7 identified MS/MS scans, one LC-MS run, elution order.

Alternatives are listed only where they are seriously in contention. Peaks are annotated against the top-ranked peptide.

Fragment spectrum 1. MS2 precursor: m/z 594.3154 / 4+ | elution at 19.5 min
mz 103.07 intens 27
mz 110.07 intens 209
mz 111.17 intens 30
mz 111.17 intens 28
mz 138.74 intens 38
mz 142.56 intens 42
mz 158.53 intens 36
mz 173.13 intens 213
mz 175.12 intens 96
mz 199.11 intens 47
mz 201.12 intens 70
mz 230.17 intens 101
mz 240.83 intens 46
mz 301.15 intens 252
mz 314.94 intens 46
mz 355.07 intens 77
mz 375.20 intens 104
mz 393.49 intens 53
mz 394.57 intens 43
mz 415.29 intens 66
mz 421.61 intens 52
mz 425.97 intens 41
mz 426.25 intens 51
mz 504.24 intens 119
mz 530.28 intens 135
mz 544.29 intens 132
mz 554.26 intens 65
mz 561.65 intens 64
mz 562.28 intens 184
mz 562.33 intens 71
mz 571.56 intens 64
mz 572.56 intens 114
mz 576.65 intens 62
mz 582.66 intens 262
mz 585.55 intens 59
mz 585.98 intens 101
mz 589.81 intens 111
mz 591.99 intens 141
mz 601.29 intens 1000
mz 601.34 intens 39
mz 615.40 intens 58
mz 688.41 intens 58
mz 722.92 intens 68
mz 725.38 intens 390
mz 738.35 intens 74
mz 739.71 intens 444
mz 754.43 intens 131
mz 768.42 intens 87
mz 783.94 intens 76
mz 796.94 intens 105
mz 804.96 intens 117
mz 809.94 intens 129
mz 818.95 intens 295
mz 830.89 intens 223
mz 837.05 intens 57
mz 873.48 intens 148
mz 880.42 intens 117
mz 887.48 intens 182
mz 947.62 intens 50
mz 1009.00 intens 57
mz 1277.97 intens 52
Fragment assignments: 110.07 H immonium, 173.13 a2, 175.12 y1, 201.12 b2, 230.17 tag ion, 301.15 y5 2+, 375.20 y3, 415.29 int GK[TMT6plex], 504.24 y4, 544.29 y15 4+, 554.26 y12 3+, 572.56 y16 4+, 589.81 prec-H2O 4+, 591.99 b12 3+, 601.29 y5, 615.40 b4, 688.41 b9 2+, 725.38 y15 3+, 738.35 y6, 768.42 b10 2+, 809.94 b11-H2O 2+, 818.95 b11 2+, 830.89 y12 2+, 880.42 y13 2+, 887.48 b12 2+
Leading candidate: SLGK[TMT6plex]VGSK[TMT6plex]C[Carbamidomethyl]C[Carbamidomethyl]THPEAER 99%
Modified residues: a TMT 6/10/11-plex tag on K4, a TMT 6/10/11-plex tag on K8, carbamidomethylation on C9 and carbamidomethylation on C10; From protein: Albumin (ALB, P49064); Residues: 453-469; Measured neutral mass: 2373.232 Da

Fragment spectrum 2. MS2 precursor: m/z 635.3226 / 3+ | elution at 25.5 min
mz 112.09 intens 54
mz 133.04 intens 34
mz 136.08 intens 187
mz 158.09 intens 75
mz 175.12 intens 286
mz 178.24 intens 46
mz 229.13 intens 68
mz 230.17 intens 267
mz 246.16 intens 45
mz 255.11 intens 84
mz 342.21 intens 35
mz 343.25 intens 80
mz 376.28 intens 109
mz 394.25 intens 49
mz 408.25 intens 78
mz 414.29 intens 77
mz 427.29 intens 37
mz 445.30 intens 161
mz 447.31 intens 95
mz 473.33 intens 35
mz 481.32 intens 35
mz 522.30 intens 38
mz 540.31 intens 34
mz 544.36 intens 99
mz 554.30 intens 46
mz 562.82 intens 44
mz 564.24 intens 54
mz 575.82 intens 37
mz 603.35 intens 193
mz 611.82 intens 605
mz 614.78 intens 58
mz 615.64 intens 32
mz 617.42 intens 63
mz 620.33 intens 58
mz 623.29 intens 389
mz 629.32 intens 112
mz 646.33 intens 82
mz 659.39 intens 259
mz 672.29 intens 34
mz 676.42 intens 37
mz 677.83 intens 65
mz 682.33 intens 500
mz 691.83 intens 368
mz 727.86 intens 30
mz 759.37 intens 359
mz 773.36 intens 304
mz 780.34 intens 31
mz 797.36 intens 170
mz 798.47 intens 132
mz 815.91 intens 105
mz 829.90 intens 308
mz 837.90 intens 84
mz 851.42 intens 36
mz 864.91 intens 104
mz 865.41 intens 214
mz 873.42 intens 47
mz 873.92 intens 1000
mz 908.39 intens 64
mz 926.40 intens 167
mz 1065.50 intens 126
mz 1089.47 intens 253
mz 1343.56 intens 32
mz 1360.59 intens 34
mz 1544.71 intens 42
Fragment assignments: 112.09 R-NH3 immonium, 133.04 C(cam) immonium, 136.08 Y immonium, 158.09 y1-NH3, 175.12 y1, 229.13 y2-NH3, 230.17 tag ion, 246.16 y2, 342.21 y3-NH3, 408.25 b5 2+, 427.29 b2-H2O, 445.30 b2, 522.30 y4, 544.36 b3, 554.30 b7 2+, 564.24 int DRYE, 611.82 b8 2+, 614.78 y9-NH3 2+, 623.29 y9 2+, 629.32 prec-H2O 3+, 659.39 b4, 672.29 y10-NH3 2+, 682.33 y5, 691.83 b9 2+, 773.36 b10 2+, 780.34 y6-NH3, 797.36 y6, 798.47 b5-NH3, 829.90 b11 2+, 908.39 y7-H2O, 926.40 y7, 1089.47 y8, 1343.56 y10-NH3, 1360.59 y10
Leading candidate: [TMT6plex]-KSVDRYEDC[Carbamidomethyl]YLAR 98%
Modified residues: a TMT 6/10/11-plex tag on the N-terminus and carbamidomethylation on C9; From protein: Serotransferrin (TF, A0ABI7XZV6); Residues: 257-269; Measured neutral mass: 1902.946 Da

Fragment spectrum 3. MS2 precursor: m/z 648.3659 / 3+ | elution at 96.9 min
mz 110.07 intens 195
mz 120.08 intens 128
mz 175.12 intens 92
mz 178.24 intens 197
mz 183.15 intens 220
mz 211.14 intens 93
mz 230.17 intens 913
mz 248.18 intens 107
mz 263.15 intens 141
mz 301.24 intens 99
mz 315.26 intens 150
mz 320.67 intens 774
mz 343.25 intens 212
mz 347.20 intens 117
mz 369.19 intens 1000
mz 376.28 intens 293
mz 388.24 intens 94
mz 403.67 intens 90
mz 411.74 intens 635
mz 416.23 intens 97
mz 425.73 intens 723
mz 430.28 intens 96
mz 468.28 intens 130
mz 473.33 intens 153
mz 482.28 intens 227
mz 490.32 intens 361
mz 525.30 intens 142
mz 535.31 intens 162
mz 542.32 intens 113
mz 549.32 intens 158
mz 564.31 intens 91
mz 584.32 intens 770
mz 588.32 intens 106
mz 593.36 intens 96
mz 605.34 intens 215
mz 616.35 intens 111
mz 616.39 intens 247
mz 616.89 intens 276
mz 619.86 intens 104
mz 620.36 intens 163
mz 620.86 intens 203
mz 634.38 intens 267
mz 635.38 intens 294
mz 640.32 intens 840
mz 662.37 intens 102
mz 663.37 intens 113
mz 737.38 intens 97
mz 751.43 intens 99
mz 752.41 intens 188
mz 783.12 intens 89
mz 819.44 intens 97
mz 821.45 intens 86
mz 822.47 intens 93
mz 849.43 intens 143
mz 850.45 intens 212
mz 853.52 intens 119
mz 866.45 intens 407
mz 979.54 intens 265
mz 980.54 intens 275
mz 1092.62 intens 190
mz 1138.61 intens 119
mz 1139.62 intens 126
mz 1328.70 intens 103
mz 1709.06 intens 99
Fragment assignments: 110.07 H immonium, 120.08 F immonium, 183.15 int PI-CO, 211.14 int PI, 230.17 tag ion, 263.15 b3 2+, 320.67 b4 2+, 369.19 b5 2+, 388.24 b2, 425.73 b6 2+, 482.28 b7 2+, 490.32 y2, 525.30 b3, 588.32 y3-NH3, 605.34 y3, 620.36 int FDK[TMT6plex], 640.32 b4, 737.38 b5, 752.41 y4, 849.43 y5-NH3, 866.45 y5, 979.54 y6, 980.54 y6 13C, 1092.62 y7
Leading candidate: [TMT6plex]-TGHDPIILNFDK[TMT6plex]N with an M+1 precursor 99%
Modified residues: a TMT 6/10/11-plex tag on the N-terminus and a TMT 6/10/11-plex tag on K12; From protein: PrdX deacylase domain-containing protein 1 (LOC101093429, A0ABI7VQW6); Residues: 159-171; Measured neutral mass: 1942.076 Da (M+1 peak)

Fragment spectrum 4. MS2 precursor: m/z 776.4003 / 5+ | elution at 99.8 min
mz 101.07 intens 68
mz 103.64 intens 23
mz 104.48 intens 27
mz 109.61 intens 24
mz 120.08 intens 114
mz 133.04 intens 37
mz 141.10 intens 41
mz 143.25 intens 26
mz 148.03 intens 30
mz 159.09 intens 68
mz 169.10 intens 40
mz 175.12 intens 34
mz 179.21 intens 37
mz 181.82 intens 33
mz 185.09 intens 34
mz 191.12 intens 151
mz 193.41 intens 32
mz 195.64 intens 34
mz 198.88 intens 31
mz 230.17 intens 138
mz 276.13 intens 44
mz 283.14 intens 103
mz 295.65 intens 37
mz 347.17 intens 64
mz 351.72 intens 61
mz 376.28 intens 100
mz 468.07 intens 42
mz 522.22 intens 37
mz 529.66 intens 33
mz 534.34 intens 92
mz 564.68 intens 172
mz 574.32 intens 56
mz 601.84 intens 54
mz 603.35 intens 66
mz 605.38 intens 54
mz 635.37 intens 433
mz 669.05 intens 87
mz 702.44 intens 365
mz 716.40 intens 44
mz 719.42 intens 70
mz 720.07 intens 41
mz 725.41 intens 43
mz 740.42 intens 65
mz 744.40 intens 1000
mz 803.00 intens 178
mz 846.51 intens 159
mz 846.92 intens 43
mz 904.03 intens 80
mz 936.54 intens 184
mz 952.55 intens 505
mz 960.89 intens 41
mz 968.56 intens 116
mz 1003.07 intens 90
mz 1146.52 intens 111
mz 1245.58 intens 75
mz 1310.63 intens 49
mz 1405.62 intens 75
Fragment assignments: 101.07 Q immonium, 120.08 F immonium, 133.04 C(cam) immonium, 141.10 int PA-CO, 159.09 W immonium, 169.10 int PA, 185.09 int SP, 191.12 a2, 230.17 tag ion, 276.13 int FQ, 283.14 int PAN, 347.17 b3, 351.72 y5 2+, 376.28 y1, 534.34 y3, 564.68 y12 3+, 605.38 y4, 635.37 y14 3+, 669.05 y15 3+, 702.44 y5, 803.00 y11 2+, 846.51 y12 2+, 904.03 y13 2+, 936.54 y7, 952.55 y14 2+, 1003.07 y15 2+, 1146.52 b10, 1245.58 b11, 1405.62 b12
Leading candidate: AFQFVETHGEVC[Carbamidomethyl]PANWTPDSPTIK[TMT6plex]PHPAASK[TMT6plex] 90%
Modified residues: carbamidomethylation on C12, a TMT 6/10/11-plex tag on K24 and a TMT 6/10/11-plex tag on K31; From protein: Thioredoxin-dependent peroxide reductase, mitochondrial (PRDX3, A0ABI7WRS3); Residues: 219-249; Measured neutral mass: 3876.965 Da

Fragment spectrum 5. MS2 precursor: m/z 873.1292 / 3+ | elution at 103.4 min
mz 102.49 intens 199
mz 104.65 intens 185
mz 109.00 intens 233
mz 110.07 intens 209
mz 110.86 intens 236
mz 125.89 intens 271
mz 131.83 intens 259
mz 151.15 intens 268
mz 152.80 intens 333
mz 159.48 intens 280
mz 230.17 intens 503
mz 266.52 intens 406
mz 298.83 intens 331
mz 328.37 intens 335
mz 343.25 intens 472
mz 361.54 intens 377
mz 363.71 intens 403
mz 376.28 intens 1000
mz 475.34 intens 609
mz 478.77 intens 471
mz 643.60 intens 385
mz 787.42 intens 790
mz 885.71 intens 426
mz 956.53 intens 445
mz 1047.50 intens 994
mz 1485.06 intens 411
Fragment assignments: 110.07 H immonium, 230.17 tag ion, 343.25 b1, 376.28 y1, 475.34 y2, 478.77 y6 2+, 787.42 b5, 956.53 y6, 1047.50 b7
Leading candidate: [TMT6plex]-LSNENMEITSALQSEQHVK[TMT6plex] with an M+1 precursor 90%
Modified residues: a TMT 6/10/11-plex tag on the N-terminus and a TMT 6/10/11-plex tag on K19; Measured neutral mass: 2616.366 Da (M+1 peak)

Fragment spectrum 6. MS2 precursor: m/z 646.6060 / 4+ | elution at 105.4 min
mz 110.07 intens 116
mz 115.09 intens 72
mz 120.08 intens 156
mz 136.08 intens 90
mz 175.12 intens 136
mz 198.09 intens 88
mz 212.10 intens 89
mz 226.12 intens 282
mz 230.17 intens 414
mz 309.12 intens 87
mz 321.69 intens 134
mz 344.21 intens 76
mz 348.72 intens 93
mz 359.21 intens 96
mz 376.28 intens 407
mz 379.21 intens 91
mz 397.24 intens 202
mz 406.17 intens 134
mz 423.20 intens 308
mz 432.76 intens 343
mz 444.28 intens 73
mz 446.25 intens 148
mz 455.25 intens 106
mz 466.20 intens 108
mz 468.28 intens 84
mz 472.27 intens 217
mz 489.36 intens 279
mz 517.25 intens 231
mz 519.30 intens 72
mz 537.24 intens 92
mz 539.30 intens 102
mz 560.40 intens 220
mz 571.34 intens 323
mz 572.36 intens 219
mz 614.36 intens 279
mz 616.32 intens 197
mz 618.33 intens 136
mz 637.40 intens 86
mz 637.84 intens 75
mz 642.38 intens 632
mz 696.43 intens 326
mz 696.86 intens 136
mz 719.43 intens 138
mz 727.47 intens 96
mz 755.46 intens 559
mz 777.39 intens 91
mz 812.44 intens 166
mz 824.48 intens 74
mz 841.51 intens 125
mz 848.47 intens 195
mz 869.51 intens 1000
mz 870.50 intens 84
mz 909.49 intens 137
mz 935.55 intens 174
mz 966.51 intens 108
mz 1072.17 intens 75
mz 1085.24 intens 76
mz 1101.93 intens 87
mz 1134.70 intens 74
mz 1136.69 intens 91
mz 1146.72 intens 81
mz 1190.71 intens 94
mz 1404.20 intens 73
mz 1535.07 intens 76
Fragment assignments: 175.12 y1, 230.17 tag ion, 455.25 y11 2+, 517.25 y7, 616.32 y8, 696.43 b6, 696.86 y18 2+, 812.44 y10, 909.49 y11, 935.55 b9, 966.51 y12, 1190.71 b12
Leading candidate: [TMT6plex]-GVVGPGPAAIAAPGGGGTGPPVVGGGGGGR with an M+1 precursor 90%
Modified residues: a TMT 6/10/11-plex tag on the N-terminus; From protein: Oxysterol-binding protein (OSBP, A0ABI8APW9); Residues: 8-37; Measured neutral mass: 2582.395 Da (M+1 peak)

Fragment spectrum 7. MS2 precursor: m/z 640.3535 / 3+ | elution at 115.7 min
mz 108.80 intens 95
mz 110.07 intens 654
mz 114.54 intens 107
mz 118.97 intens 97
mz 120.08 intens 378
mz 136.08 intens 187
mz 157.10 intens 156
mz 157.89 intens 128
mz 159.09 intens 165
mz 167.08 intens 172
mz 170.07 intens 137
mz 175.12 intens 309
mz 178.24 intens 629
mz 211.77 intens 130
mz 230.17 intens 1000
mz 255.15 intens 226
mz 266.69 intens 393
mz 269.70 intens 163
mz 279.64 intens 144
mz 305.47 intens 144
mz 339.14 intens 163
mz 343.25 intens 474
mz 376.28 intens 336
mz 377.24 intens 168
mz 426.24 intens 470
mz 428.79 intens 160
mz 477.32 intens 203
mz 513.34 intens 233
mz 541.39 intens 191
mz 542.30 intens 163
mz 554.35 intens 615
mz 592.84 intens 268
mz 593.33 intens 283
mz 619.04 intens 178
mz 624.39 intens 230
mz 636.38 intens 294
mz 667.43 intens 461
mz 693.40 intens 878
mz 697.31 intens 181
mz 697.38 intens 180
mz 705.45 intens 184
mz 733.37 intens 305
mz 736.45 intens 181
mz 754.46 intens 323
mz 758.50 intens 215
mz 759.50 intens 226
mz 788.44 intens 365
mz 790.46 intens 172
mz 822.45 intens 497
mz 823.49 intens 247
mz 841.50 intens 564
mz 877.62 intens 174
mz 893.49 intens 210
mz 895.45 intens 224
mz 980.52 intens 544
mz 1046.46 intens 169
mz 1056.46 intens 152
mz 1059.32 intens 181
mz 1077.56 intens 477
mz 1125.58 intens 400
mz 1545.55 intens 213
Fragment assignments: 175.12 y1, 230.17 tag ion, 255.15 y2-NH3, 343.25 b1, 426.24 y4, 554.35 b3, 636.38 y6, 667.43 b4, 693.40 y7, 736.45 b5-H2O, 754.46 b5, 822.45 y8, 823.49 b6-H2O, 841.50 b6, 980.52 y10, 1077.56 y11
Leading candidate: [TMT6plex]-LPNLSSPSAEGPLGPPR with an M+1 precursor 90%
Modified residues: a TMT 6/10/11-plex tag on the N-terminus; From protein: Target of myb1 membrane trafficking protein (TOM1, A0ABI7Z3R3); Residues: 475-491; Measured neutral mass: 1918.039 Da (M+1 peak)

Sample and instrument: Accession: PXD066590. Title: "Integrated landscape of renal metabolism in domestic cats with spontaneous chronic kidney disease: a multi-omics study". Sample organism: Felis catus. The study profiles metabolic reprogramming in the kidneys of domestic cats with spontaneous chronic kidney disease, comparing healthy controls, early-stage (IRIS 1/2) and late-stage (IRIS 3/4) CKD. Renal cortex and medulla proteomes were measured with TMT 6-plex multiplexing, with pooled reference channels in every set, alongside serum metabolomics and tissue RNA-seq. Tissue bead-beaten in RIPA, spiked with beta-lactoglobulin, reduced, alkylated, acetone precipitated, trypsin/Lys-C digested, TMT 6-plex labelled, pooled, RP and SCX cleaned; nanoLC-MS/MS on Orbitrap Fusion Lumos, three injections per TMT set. Conditions of this sample: material: kidney medulla. Proteins were proteolysed with trypsin. Data acquired on Orbitrap Fusion Lumos.